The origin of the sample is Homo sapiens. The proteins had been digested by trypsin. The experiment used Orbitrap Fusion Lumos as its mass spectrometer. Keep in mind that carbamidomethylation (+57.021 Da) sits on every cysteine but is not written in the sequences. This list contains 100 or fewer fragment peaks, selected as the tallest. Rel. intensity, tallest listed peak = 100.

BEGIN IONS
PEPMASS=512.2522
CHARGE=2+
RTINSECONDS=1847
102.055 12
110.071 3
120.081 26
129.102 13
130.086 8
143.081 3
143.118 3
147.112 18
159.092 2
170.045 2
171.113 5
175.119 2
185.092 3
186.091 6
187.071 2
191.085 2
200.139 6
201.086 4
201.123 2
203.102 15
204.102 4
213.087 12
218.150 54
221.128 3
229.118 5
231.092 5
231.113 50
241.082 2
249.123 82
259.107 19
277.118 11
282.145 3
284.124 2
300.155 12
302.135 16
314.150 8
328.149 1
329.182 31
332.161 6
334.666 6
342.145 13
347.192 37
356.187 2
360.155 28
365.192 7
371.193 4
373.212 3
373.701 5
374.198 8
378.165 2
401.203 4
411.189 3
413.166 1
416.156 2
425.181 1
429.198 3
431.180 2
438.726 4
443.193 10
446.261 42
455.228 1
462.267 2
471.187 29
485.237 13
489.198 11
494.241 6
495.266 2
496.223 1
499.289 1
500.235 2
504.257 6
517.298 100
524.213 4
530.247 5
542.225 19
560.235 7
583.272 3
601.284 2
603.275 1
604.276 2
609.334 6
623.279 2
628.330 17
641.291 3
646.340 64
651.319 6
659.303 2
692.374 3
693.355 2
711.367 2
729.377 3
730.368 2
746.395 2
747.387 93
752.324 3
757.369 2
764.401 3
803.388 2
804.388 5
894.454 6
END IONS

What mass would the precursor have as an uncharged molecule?
Using (m/z − 1.00728) × 2, the mass is 1022.490 Da.

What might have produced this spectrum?
EFTEAVEAK, probability 99%

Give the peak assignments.
517.298 is y5, 747.387 is y7, 249.123 is a2, 646.340 is y6, 218.150 is y2, 446.261 is y4, 347.192 is y3, 329.182 is y3-H2O, 360.155 is b3-H2O, 120.081 is imm. F, 259.107 is b2-H2O, 147.112 is y1, 628.330 is y6-H2O, 302.135 is internal TEA, 129.102 is y1-H2O, 300.155 is internal EAV, 102.055 is a1, 277.118 is b2, 489.198 is b4-H2O, 374.198 is y7²⁺, 130.086 is y1-NH3, 365.192 is y7-H2O²⁺, 560.235 is b5-H2O, 894.454 is y8, 200.139 is y2-H2O, 229.118 is internal VE, 171.113 is internal AV, 401.203 is internal TEAV, 201.086 is internal EA, 438.726 is y8-H2O²⁺, 371.193 is internal AVEA, 729.377 is y7-H2O, 429.198 is internal EAVE, 282.145 is internal EAV-H2O, 143.118 is internal AV-CO, 284.124 is internal TEA-H2O, 378.165 is b3, 201.123 is y2-NH3, 659.303 is b6-H2O, 730.368 is y7-NH3, 499.289 is y5-H2O

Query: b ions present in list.
b2 and b3.

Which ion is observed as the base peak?
The signal at m/z 517.298 corresponds to y5, namely the last 5 residues (AVEAK), charge 1+.

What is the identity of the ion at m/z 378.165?
The ion at m/z 378.165 is b3, corresponding to the first 3 residues (EFT), charge 1+.